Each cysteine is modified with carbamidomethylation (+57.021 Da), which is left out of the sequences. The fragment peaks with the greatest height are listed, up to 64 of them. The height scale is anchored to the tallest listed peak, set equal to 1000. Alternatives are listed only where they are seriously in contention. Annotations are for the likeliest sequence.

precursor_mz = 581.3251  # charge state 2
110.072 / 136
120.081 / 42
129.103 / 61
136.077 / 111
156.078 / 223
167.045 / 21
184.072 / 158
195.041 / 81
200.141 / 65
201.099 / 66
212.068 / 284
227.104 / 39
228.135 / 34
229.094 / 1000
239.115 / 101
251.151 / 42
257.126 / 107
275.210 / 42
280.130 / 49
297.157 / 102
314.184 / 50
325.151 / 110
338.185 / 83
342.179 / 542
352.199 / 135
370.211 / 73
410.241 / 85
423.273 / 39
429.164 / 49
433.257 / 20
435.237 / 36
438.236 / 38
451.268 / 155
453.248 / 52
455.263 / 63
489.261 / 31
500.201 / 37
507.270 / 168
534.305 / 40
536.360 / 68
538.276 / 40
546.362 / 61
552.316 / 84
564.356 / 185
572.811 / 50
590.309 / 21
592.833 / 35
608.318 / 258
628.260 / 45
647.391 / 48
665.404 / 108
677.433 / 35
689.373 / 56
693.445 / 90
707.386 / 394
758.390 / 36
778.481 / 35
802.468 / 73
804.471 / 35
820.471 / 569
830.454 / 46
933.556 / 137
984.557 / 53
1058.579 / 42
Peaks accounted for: 156.078 is y1 +H, 257.126 is y2 +T, 370.211 is y3 +L, 507.270 is y4 +H, 608.318 is y5 +T, 707.386 is y6 +V, 820.471 is y7 +I, 933.556 is y8 +I, 229.094 is b2 +NN, 342.179 is b3 +I, 455.263 is b4 +I, 239.115 is y2-H2O, 352.199 is y3-H2O, 489.261 is y4-H2O, 590.309 is y5-H2O, 689.373 is y6-H2O, 802.468 is y7-H2O, 212.068 is b2-NH3, 325.151 is b3-NH3, 438.236 is b4-NH3, 201.099 is a2, 314.184 is a3, 572.811 is prec-NH3++, 200.141 is internal NI-CO, 228.135 is internal NI, 251.151 is internal HL, 338.185 is internal VTH, 451.268 is internal IVTH, 453.248 is internal THLT, 110.072 is immonium H
Match: NNIIVTHLTH (confident)
Monoisotopic mass: 1160.6302 Da
Source protein: Gamma-tubulin complex component 5 (TUBGCP5, Q96RT8)

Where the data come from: The sample comes from Homo sapiens. How were the ions fragmented? By HCD.